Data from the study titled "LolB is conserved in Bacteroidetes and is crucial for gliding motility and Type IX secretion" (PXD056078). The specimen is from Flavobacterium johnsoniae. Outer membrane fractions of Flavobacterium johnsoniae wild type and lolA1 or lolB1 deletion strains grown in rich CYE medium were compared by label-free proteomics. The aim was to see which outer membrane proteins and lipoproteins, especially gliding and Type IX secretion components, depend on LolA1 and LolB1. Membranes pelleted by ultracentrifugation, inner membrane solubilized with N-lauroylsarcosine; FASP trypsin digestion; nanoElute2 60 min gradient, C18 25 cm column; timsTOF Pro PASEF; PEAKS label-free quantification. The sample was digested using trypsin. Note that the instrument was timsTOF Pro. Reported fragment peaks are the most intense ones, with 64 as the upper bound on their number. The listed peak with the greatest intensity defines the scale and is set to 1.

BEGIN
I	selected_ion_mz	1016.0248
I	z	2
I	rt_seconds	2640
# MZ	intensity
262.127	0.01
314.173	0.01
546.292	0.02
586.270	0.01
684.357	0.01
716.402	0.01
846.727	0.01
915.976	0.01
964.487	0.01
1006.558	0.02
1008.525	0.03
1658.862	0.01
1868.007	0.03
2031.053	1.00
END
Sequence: YPITLQELYNIHGVGEGK
Confidence: low
Measured neutral mass: 2030.035 Da
Peak labels:
y6: 546.292
b6: 716.402
y17: 1868.007
precursor: 2031.053